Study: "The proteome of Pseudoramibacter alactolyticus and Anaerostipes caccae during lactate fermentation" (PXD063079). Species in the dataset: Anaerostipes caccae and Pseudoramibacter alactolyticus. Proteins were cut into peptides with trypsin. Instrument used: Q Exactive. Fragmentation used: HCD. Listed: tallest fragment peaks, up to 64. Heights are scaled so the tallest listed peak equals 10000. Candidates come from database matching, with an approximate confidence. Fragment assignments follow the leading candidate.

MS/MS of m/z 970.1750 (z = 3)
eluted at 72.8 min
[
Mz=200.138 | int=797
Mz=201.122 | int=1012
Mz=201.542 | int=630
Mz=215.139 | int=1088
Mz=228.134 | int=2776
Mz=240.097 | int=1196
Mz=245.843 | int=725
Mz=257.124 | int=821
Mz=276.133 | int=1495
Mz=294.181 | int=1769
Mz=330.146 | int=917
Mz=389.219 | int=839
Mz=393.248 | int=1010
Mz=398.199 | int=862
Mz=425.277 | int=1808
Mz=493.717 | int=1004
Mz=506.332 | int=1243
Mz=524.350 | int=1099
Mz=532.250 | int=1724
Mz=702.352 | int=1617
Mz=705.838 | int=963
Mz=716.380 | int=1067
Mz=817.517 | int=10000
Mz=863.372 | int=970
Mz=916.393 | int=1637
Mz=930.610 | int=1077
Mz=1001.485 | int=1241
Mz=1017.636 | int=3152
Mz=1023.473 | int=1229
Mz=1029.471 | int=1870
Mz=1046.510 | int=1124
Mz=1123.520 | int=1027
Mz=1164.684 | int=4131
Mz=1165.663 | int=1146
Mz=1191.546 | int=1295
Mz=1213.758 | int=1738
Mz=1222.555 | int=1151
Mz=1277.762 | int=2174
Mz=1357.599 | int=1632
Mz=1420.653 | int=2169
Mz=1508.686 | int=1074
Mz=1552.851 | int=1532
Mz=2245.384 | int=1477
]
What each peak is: 294.181 = y2, 393.248 = y3, 506.332 = y4, 817.517 = y7, 930.610 = y8, 1017.636 = y9, 1164.684 = y10, 1277.762 = y11, 228.134 = b2, 916.393 = b8, 1029.471 = b9, 1213.758 = y11-CH4SO, 200.138 = a2, 201.122 = SI internal, 215.139 = TL internal, 257.124 = QQ internal, 276.133 = QF internal, 389.219 = FQI internal, 425.277 = IPTL internal, 532.250 = QQFQ internal
Best match: INVDEESELAQQFQIM[Oxidation]SIPTLLVFK
Certainty: confident
Theoretical neutral mass: 2907.4940 Da
Error: +3.2 ppm
Explained intensity: 61%
Backbone bonds with an ion: 11 of 24
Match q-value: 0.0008
Source protein: Thioredoxin (trxA, E6MII7)
Species: Pseudoramibacter alactolyticus
Neutral mass: 2907.503 Da
Residues the ladder does not order: I1-N2, V3-E8, A10-Q14, P19-L21, F24-K25